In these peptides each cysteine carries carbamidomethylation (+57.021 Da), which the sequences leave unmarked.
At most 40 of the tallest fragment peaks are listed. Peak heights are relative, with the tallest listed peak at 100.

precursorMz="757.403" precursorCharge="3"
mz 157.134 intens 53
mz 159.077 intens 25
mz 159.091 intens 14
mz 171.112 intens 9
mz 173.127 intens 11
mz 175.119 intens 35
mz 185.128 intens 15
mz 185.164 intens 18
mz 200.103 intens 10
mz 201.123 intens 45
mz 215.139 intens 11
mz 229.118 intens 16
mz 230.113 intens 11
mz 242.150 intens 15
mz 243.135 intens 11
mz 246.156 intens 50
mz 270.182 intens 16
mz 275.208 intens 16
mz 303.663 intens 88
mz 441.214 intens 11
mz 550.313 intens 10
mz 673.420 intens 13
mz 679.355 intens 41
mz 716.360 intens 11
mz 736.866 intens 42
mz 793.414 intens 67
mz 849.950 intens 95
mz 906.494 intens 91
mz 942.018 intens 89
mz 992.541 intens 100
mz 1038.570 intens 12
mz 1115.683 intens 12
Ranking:
1. SAQTALLIDEEVRELLNEAR - confident
Modified residues: none
Formula: C96H164N28O35
Matched intensity: 78%
Bond coverage: 11 of 19
From protein: ATP-dependent zinc metalloprotease FtsH (ftsH, A0AAX1K1F0)
Residues: 568-587
Species: Streptococcus mutans
Measured neutral mass: 2269.187 Da
Peptide ends: one end was not made by the enzyme
Residues the ladder does not order: S1-A2, V12-E18
What each peak is:
y17^2 992.541
y14^2 849.950
y15^2 906.494
y16^2 942.018
y13^2 793.414
internal AL-CO 157.134
y2 246.156
internal ID-CO 201.123
y12^2 736.866
y11^2 679.355
y1 175.119
b2 159.077
internal ID 229.118
internal AL 185.128
internal EL-CO 215.139
internal EL 243.135
internal QT 230.113
b5-H2O 441.214
internal AQ 200.103
y9^2 550.313

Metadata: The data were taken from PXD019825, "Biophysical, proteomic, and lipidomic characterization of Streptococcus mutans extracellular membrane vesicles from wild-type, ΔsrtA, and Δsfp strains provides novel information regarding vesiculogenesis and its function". The sample is from Streptococcus mutans serotype C. Sample conditions: material: cytoplasmic membrane; medium: Terleckyj defined medium; genotype: wild type. Enzymatic digestion was performed using trypsin. The instrument was Q Exactive HF.